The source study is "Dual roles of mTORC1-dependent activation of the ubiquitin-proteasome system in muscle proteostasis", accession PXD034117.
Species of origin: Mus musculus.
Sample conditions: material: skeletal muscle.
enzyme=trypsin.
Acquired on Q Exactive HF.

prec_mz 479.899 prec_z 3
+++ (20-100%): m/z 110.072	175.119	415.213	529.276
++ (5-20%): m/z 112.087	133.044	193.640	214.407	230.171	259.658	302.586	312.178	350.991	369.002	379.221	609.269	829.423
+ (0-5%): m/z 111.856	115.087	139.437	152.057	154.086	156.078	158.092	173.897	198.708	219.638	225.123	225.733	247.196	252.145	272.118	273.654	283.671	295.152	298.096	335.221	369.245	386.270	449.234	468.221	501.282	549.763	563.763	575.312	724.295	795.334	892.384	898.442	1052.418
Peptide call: [TMT6plex]-RC[Carbamidomethyl]PADC[Carbamidomethyl]HHR, probability 99%
Modifications: a TMT 6/10/11-plex tag on the N-terminus, carbamidomethylation on C2 and carbamidomethylation on C6
Explained intensity: 70%
Protein's organism: Mus musculus
Order not fixed by the main ion series: none
Identified fragments:
imm H: 110.072
imm R-NH3: 112.087
imm C(cam): 133.044
y1-NH3: 158.092
y1: 175.119
b1++: 193.640
y3++: 225.123
intact tag: 230.171
b2++: 273.654
y2-NH3: 295.152
int(C[Carbamidomethyl]H): 298.096
y2: 312.178
b1: 386.270
b5++: 415.213
y3: 449.234
b2-NH3: 529.276
b7++: 563.763
y4: 609.269
y5: 724.295
y6: 795.334
b5: 829.423
y7: 892.384
y8: 1052.418